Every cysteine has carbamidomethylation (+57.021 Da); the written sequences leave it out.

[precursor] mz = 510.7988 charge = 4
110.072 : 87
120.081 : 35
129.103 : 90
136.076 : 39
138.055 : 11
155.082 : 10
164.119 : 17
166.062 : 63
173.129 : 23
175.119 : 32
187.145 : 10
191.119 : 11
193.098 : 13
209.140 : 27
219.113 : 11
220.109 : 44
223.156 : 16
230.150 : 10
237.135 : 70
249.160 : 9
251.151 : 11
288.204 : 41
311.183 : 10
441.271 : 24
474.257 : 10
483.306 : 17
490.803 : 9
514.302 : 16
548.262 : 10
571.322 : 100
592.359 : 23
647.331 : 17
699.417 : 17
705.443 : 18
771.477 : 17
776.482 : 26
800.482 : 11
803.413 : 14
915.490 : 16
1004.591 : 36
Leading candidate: VHPGRPIAIALDTKGPEIR, 0.90
Explained intensity: 41% | Bonds covered: 7 of 18 | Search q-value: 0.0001 | Protein's organism: Neurospora crassa | Measured neutral mass: 2039.166 Da | Order taken from the database: V1-H2, P3-L11, D12-T13, P16-E17
What each peak is:
Imm-H: 110.072
y1+: 175.119
a2+: 209.140
b2+: 237.135
y2+: 288.204
internal PGR: 311.183
y4+: 514.302
y5+: 571.322
internal PGRPIA: 592.359
y6+: 699.417
y8+: 915.490

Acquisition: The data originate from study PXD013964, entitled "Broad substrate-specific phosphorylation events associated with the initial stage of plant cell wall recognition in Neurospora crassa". Sample origin: Neurospora crassa. The sample: strain: FGSC 2489; genotype: wild type; medium: Vogel's salts, pre-grown on 2% sucrose; treatment: D-xylose; dose: 2 mM; time: 2 minute. Proteins were cut into peptides with trypsin. The instrument was Q Exactive.